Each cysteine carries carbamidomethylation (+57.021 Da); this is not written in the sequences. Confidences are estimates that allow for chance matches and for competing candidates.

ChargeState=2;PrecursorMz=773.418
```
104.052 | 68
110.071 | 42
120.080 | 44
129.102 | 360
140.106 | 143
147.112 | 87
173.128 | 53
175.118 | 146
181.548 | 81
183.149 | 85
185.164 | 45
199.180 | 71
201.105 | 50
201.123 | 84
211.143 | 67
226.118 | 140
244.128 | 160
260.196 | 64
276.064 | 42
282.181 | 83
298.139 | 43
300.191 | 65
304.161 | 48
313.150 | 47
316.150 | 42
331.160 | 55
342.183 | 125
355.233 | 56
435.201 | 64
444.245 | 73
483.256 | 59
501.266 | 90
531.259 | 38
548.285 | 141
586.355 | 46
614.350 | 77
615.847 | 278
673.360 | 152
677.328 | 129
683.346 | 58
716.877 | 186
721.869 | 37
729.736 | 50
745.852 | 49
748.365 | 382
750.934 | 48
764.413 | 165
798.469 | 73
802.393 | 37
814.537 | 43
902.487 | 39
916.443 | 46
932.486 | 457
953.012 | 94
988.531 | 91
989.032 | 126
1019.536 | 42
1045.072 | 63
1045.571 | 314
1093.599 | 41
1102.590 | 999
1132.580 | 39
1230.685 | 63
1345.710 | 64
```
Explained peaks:
  175.118 y1 +R
  304.161 y2 +E
  435.201 y3 +M
  548.285 y4 +L
  677.328 y5 +E
  748.365 y6 +A
  932.486 y7 +K[Propionyl]
  1045.571 y8 +L
  1102.590 y9 +G
  1230.685 y10 +K
  615.847 y10^2
  1345.710 y11 +D
  673.360 y11^2
  716.877 y12^2 +S
  201.123 b2 +LS
  316.150 b3 +D
  444.245 b4 +K
  501.266 b5 +G
  614.350 b6 +L
  798.469 b7 +K[Propionyl]
  531.259 y4-17
  298.139 b3-18
  483.256 b5-18
  173.128 a2
  586.355 a6
  764.413 p-18^2
  244.128 DK internal
  313.150 SDK-18 internal
  331.160 SDK internal
  355.233 GLK[Propionyl] internal
  104.052 imm M
Ranked matches:
* LSDKGLK[Propionyl]AELMER, probability 90%
PTMs: propionylation on K7
Matched intensity: 65%
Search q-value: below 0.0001
Protein match: Heterogeneous nuclear ribonucleoprotein U (HNRNPU, Q00839)
Protein's organism: Homo sapiens
Neutral mass: 1544.821 Da
Residues the ladder does not order: none

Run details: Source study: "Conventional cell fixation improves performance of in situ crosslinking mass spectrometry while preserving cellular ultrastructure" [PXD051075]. The study's record names Escherichia coli and Homo sapiens. The study tests whether pre-fixing cells with 4% formaldehyde, optionally followed by Triton X-100 permeabilization, preserves cell structure and improves in situ protein labeling and crosslinking for crosslinking mass spectrometry. These runs are monovalent NHS-ester labeling experiments in A549 lung carcinoma cells, comparing live cells with formaldehyde-fixed and fixed plus permeabilized cells, to measure the percent of the proteome labeled. Recorded for this sample: strain: A549; material: cells; treatment: 4% formaldehyde fixation; dose: 1 mM labeling reagent; time: 30 min labeling; medium: Ham's F-12K with 10% FBS. The protease here was trypsin. How were the spectra acquired? On Orbitrap Eclipse, using HCD.